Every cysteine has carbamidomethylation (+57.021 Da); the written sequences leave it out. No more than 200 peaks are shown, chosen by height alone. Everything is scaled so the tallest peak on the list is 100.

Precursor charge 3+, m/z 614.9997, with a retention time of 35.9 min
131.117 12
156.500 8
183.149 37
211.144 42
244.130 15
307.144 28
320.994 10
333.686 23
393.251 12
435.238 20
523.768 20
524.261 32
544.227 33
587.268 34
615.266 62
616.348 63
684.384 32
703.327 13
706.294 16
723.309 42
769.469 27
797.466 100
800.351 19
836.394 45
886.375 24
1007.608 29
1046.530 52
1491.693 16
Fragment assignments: y2 +CK (307.144); y6 (723.309); y7 +L (836.394); y9 +PL (1046.530); y9++ (523.768); b6 (684.384); b7 +L (797.466); b9 +PL (1007.608); b6-H2O++ (333.686); a7 (769.469); internal LP-CO (183.149); internal LP (211.144)
First choice: RLQQASLPLLSNTNCK
Estimated probability: 0.90
Modified residues: only the fixed ones; Molecular formula: C77H135N25O25S; Calculated monoisotopic mass: 1841.9782 Da; Precursor mass error: -0.5 ppm; Bonds covered: 5 of 15; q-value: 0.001; Peptide ends: one end was not made by the enzyme

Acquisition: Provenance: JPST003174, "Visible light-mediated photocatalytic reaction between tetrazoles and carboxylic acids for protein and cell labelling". Proteolysis: trypsin. Fragmentation by HCD.